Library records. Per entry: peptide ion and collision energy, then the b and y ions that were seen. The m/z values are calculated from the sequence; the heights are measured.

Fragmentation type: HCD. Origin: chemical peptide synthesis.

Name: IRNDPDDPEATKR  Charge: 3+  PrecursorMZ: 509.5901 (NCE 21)
351.20 100 y6^2
356.17 3 b6^2
404.26 3 y3
408.71 18 y7^2
413.69 10 b7^2
462.21 2 b8^2
475.30 7 y4
499.26 23 b4
514.75 38 y9^2
526.74 3 b9^2
604.34 3 y5
701.39 8 y6
711.34 10 b6
826.37 36 b7

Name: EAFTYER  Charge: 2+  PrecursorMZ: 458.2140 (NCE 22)
175.12 11 y1
201.09 20 b2
284.64 10 y4^2
304.16 36 y2
348.16 3 b3
358.17 48 y5^2
449.20 6 b4
467.22 100 y3
568.27 92 y4
715.34 44 y5
786.38 4 y6

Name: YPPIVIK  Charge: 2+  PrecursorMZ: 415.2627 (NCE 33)
147.11 31 y1
260.20 29 y2
261.12 17 b2
285.20 21 y5^2
333.73 100 y6^2
358.18 1 b3
359.27 34 y3
471.26 2 b4
472.35 8 y4
569.40 97 y5
666.45 29 y6

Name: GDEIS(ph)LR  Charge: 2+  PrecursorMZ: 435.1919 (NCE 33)
173.06 100 b2
175.12 95 y1
284.65 5 y4^2
288.20 66 y2
302.10 39 b3
455.20 59 y3
568.29 7 y4
697.33 4 y5

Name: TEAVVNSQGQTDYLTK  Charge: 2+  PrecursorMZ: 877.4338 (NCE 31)
147.11 5 y1
231.10 49 b2
248.16 14 y2
302.13 100 b3
361.24 10 y3
401.20 47 b4
500.27 9 b5
524.31 17 y4
614.31 2 b6
639.33 9 y5
740.38 11 y6
868.44 5 y7
925.46 34 y8
1053.52 13 y9
1140.55 30 y10
1254.60 52 y11
1353.66 38 y12
1452.73 3 y13
1523.77 2 y14

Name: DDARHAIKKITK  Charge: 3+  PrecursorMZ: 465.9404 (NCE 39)
147.11 100 y1
231.06 12 b2
248.16 42 y2
298.13 40 b5^2
333.65 31 b6^2
361.24 17 y3
458.20 26 b4
489.34 29 y4
518.29 20 b9^2
574.83 8 b10^2
595.26 47 b5
617.43 29 y5
625.35 10 b11^2
666.30 38 b6
730.52 8 y6
779.38 27 b7
907.47 17 b8